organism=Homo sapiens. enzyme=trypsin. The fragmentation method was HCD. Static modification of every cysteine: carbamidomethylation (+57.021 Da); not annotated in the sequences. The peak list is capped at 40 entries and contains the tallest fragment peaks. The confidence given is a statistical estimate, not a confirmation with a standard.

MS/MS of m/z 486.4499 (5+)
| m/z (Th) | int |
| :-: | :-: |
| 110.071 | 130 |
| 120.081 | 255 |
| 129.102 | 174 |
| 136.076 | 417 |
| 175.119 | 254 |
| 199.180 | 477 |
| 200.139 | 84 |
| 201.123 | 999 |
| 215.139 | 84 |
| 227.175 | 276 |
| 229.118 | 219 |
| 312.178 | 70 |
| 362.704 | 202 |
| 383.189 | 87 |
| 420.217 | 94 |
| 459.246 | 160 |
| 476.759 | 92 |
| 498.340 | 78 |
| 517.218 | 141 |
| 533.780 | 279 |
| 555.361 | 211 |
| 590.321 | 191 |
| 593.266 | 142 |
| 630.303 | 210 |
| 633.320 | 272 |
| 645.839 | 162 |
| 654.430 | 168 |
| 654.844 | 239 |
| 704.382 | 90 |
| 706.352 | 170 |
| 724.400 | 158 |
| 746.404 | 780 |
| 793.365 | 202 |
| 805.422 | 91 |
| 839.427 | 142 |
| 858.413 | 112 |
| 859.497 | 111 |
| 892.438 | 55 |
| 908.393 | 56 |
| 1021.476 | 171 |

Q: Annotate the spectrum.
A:
110.071	imm(H)
120.081	imm(F)
136.076	imm(Y)
175.119	y1
199.180	int LI-CO
201.123	a2
227.175	int LI
229.118	b2
312.178	y2
362.704	y5++
420.217	y6++
459.246	y3
476.759	y7++
517.218	int NRMD
533.780	y8++
590.321	y9++
645.839	y10-H2O++
654.844	y10++
704.382	y11++
706.352	b17+++
724.400	y5
839.427	y6
858.413	b7
1021.476	b8

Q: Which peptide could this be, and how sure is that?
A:
  DLINRMDYVEINIDHKFHR (0.99)

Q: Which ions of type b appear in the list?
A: b2, b7, b8 and b17.

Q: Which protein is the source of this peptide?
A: Vigilin (HDLBP, Q00341), residues 430 to 448.

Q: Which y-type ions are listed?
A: y1, y2, y3, y5, y6, y7, y8, y9, y10 and y11.